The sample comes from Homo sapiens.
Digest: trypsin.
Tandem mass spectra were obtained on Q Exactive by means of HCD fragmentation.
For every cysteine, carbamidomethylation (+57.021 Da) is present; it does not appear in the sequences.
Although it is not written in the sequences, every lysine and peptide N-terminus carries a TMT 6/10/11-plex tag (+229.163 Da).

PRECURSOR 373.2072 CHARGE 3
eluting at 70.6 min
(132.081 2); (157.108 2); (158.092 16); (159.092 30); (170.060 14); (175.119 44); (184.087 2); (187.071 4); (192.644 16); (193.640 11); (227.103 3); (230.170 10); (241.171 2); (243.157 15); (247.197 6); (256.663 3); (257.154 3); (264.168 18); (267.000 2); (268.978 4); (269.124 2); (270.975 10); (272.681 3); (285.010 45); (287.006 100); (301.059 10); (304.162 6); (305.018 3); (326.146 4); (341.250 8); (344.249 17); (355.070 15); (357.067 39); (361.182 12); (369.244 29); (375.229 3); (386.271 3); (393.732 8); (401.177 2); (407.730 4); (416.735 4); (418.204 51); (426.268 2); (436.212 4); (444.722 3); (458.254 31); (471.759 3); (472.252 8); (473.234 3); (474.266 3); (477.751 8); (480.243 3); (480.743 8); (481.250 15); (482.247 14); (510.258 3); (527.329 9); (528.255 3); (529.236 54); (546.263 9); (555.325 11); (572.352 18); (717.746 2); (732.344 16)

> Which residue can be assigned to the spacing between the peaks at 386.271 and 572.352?
The gap amounts to 186.081; the matching residue is tryptophan (W) at residue mass 186.079.

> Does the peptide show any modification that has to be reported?
Nope.

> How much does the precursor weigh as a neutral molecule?
Subtract 1.00728 from the m/z and multiply the result by 3: 1116.600 Da.

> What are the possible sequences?
RWQGGER - confident

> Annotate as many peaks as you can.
[(529.236, "y_5-NH3"), (418.204, "y_4"), (175.119, "y_1"), (159.092, "Imm-W"), (572.352, "b_2"), (732.344, "y_6"), (158.092, "y_1-NH3"), (361.182, "y_3"), (555.325, "b_2-NH3"), (193.640, "b_1^2"), (230.170, "whole tag"), (546.263, "y_5"), (472.252, "b_6^2"), (304.162, "y_2"), (407.730, "b_5^2"), (386.271, "b_1"), (528.255, "y_5-H2O"), (157.108, "y_1-H2O"), (401.177, "y_4-NH3")]

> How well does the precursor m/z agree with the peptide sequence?
The expected m/z is 373.2070, making the error +0.6 ppm.

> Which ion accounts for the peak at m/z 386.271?
Assignment for m/z 386.271: b_1, i.e. the first residue (R), charge 1+.

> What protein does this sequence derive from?
Scaffold attachment factor B1 (SAFB, Q15424), residues 848 to 854 (shared; other genes: 1).